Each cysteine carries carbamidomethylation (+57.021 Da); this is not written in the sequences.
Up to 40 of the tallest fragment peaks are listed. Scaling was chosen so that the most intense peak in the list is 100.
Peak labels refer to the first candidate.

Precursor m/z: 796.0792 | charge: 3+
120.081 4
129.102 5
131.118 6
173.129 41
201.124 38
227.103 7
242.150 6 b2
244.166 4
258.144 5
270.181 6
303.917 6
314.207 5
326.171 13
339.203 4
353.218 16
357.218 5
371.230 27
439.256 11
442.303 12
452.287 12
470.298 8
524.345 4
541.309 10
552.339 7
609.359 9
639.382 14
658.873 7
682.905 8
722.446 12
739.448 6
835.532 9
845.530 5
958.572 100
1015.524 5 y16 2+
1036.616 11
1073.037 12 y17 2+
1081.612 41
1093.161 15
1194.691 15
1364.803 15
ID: LQDMQQIISHYEEELIQLR (uncertain, 60%)

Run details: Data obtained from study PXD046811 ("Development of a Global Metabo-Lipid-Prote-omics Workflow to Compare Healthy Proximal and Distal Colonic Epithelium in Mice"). Organism: Mus musculus. Experimental condition: genotype: wild type; health: healthy. Protein cleavage by trypsin. The measurements used Q Exactive HF-X as the mass spectrometer and HCD for fragmentation.